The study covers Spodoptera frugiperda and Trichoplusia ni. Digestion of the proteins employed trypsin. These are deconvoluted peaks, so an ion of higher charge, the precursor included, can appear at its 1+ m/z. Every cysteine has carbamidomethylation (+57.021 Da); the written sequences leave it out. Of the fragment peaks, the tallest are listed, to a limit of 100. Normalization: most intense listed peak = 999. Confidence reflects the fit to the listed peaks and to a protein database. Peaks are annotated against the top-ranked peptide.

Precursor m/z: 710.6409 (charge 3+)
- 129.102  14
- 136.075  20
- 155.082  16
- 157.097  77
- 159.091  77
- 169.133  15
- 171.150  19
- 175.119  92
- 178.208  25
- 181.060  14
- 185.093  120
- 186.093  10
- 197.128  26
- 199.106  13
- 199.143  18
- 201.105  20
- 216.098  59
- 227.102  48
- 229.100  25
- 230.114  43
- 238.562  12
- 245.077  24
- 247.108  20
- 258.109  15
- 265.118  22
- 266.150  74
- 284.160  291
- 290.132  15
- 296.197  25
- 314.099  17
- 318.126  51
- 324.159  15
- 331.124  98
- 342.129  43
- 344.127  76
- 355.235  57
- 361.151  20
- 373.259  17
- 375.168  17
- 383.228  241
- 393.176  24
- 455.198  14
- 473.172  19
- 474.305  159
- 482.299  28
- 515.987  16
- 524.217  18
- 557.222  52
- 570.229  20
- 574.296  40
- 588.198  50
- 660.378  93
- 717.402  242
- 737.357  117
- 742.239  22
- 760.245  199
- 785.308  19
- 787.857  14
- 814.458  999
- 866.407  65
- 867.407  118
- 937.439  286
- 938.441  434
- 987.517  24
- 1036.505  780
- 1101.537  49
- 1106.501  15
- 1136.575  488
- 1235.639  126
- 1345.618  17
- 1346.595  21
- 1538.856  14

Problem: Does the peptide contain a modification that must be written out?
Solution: No.

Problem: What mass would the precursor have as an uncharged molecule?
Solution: 2128.901 Da, from (m/z − 1.00728) × 3.

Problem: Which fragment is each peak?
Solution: y1 175.119, y3 373.259, y4 474.305, y5 660.378, y6 717.402, y7 814.458, y10 1101.537, y12 1345.618, b2 216.098, b3 331.124, b5 557.222, b7 785.308, b3-NH3 314.099, internal DPE 342.129, internal PMD 344.127, internal PEPM 455.198, internal EPMD 473.172, internal PMDED 588.198, imm(W) 159.091

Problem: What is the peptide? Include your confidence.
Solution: SQDPEPMDEDGDPGWTVVR - 99%